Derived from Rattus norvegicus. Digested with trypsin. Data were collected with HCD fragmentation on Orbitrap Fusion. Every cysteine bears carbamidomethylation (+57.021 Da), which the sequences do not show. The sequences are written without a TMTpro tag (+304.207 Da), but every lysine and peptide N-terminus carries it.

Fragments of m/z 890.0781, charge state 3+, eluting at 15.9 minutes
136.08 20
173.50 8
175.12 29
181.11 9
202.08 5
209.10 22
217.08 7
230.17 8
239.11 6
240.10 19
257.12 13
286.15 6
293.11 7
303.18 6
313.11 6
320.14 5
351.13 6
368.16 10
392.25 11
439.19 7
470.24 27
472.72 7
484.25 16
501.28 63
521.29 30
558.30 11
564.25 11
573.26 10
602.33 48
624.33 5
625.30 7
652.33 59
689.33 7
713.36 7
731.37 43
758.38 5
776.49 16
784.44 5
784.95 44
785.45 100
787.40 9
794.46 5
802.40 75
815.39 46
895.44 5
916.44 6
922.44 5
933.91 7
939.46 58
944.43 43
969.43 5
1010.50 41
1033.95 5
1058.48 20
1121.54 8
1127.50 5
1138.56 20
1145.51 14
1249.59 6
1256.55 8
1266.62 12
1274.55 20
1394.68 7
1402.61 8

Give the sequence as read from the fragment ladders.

The 3+ precursor ion, m/z 890.0781, has neutral mass 2667.212 Da.

With water plus a proton (19.018) as the starting point, the y ladder from the C-terminus reads:
y1 175.12: +156.10 = R
y2 303.18: +128.06 = Q
y4 501.28: +198.10 = tentatively P + T, order unknown
y5 602.33: +101.05 = T
y6 731.37: +129.04 = E
y7 802.40: +71.03 = A
y8 939.46: +137.06 = H
y9 1010.50: +71.04 = A
y10 1138.56: +128.06 = Q
y11 1266.62: +128.06 = Q
y12 1394.68: +128.06 = Q
From the last y ion up to MH+: 1273.54 = a gap (residues unknown)

The b series is read from the N-terminus and starts from a proton (1.007):
b1 392.25: +391.24 = S with the terminal +304.21
b2 521.29: +129.04 = E
b3 652.33: +131.04 = M
b4 815.39: +163.06 = Y
b5 944.43: +129.04 = E
b6 1058.48: +114.05 = N
b7 1145.51: +87.03 = S
b8 1274.55: +129.04 = E
b9 1402.61: +128.06 = Q

Sequence with mass gaps: SEMYENSEQQQAHAET[198.10 Da]QR.

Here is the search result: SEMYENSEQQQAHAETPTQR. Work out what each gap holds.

PT weighs 198.100, for the gap of 198.10.
Its calculated mass is 2667.216 Da, and the precursor gives 2667.212.

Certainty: secure
Peak annotations: 136.08 immonium Y, 175.12 y1, 181.11 int. AH-CO, 202.08 int. NS, 209.10 int. AH, 217.08 int. SE, 257.12 int. QQ, 286.15 y2-NH3, 293.11 int. YE, 303.18 y2, 392.25 b1, 439.19 int. HAET, 470.24 y8^2, 484.25 y4-NH3, 501.28 y4, 521.29 b2, 602.33 y5, 624.33 a3, 625.30 y11-NH3^2, 652.33 b3, 689.33 y12-NH3^2, 713.36 y6-H2O, 731.37 y6, 787.40 a4, 802.40 y7, 815.39 b4, 916.44 a5, 922.44 y8-NH3, 933.91 b13^2, 939.46 y8, 944.43 b5, 969.43 b14^2, 1010.50 y9, 1033.95 b15^2, 1058.48 b6, 1121.54 y10-NH3, 1127.50 b7-H2O, 1138.56 y10, 1145.51 b7, 1249.59 y11-NH3, 1256.55 b8-H2O, 1266.62 y11, 1274.55 b8, 1394.68 y12, 1402.61 b9